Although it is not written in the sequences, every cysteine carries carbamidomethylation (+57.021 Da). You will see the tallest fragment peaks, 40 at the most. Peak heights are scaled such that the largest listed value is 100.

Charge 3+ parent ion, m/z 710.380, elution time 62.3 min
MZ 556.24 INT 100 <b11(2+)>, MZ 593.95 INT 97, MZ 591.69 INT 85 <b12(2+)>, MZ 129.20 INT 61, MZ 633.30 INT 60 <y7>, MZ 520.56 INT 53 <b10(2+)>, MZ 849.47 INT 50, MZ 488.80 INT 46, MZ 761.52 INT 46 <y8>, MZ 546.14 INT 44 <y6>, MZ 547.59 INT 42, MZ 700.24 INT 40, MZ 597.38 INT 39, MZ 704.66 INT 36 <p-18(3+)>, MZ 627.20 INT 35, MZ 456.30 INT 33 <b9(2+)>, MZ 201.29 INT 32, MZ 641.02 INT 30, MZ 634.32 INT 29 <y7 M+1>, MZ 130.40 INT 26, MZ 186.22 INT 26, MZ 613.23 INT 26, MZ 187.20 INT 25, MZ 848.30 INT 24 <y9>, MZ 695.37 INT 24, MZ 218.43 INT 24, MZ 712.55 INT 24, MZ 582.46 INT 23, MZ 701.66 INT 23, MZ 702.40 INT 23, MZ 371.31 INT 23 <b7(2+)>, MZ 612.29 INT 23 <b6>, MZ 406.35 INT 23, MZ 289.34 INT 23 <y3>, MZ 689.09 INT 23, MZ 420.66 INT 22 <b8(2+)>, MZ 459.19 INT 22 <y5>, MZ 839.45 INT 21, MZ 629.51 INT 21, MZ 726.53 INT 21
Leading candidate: KSQ[+0.9840]GPLEVAEAAVSQSSGLAAK (possible) / KSQGPLEVAEAAVSQSSGLAAK isolated at M+1 (unlikely)
The extra dalton could be deamidation or an isotope peak.
Precursor neutral mass: 2128.118 Da

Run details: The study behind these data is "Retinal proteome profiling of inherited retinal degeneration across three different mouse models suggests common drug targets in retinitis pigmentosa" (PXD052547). Sample: Mus musculus. Conditions of this sample: material: retina; genotype: RhoP23H/WT heterozygous; health: retinitis pigmentosa model (autosomal dominant). Enzyme: trypsin. Measured on Orbitrap Fusion Lumos (HCD). Fragments were measured at unit resolution, so match them within 0.5 m/z.